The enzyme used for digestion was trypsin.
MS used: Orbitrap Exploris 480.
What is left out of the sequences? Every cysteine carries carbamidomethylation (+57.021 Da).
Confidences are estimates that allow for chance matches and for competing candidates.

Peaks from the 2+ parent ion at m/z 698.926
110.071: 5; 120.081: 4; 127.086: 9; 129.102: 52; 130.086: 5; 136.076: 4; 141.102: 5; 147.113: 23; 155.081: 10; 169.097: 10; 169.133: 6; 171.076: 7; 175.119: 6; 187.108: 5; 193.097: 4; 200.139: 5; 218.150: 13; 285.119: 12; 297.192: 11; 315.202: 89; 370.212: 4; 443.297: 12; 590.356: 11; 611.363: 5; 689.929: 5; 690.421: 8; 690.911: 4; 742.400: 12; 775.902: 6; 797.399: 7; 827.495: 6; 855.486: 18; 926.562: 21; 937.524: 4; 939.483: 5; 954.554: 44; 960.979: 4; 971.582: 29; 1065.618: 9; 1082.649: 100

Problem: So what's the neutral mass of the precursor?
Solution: (m/z − 1.00728) × 2 = 1395.837 Da.

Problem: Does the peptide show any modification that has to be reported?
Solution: No reportable modification.

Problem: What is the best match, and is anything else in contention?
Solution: RLQVNMLVKPAK
Estimated probability: 99%
Lower-ranked matches: none in contention

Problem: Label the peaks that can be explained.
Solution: b9 = 1082.65, y3 = 315.20, y1-H2O = 129.10, b8 = 954.55, y1 = 147.11, a8 = 926.56, b7 = 855.49, y2 = 218.15, b6 = 742.40, y4 = 443.30, b10++ = 590.36, y3-H2O = 297.19, PA internal = 169.10, b9-NH3 = 1065.62, a7 = 827.50, b5 = 611.36, PA-CO internal = 141.10, y1-NH3 = 130.09, y2-H2O = 200.14, b8-NH3 = 937.52

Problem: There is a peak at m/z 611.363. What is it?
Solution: Peak at m/z 611.363, assigned b5: the first 5 residues (RLQVN), charge 1+.

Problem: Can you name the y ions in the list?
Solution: y1, y2, y3 and y4.